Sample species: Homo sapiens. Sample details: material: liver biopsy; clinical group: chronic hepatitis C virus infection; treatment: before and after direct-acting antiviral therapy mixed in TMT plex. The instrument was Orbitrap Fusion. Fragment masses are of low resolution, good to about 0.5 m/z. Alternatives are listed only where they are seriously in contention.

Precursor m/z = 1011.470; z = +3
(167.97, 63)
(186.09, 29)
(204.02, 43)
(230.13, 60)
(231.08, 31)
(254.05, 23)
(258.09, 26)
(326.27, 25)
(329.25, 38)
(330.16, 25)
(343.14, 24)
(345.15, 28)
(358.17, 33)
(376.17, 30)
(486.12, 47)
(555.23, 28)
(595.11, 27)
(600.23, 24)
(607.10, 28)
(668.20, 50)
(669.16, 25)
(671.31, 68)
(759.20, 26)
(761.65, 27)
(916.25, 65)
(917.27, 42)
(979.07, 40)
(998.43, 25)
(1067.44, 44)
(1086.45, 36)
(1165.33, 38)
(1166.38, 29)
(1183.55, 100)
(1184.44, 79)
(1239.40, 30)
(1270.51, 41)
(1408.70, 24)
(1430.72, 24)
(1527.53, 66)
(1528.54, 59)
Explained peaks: 329.25: y3, 358.17: b1, 486.12: b2, 555.23: b3-H3PO4, 668.20: b4-H3PO4, 669.16: b4-H3PO4 iso1, 671.31: y7, 916.25: y10, 917.27: y10 iso1, 979.07: precursor-H3PO4+++, 998.43: b8-H3PO4, 1086.45: y12, 1183.55: y13, 1184.44: y13 iso1, 1239.40: b11-H3PO4, 1270.51: y14, 1430.72: y15, 1527.53: y16, 1528.54: y16 iso1
Candidates, best first:
* [TMT6plex]-QQS[Phospho]LGGSESPGPAPC[Carbamidomethyl]SPGLSASPASSPGR: 0.45
* [TMT6plex]-QQSLGGSES[Phospho]PGPAPC[Carbamidomethyl]SPGLSASPASSPGR: 0.35
* [TMT6plex]-QQSLGGS[Phospho]ESPGPAPC[Carbamidomethyl]SPGLSASPASSPGR: 0.15
Protein: FHF complex subunit HOOK-interacting protein 1B (FHIP1B, Q8N612)
Protein positions: 508-536
Taxon: Homo sapiens
Measured neutral mass: 3031.388 Da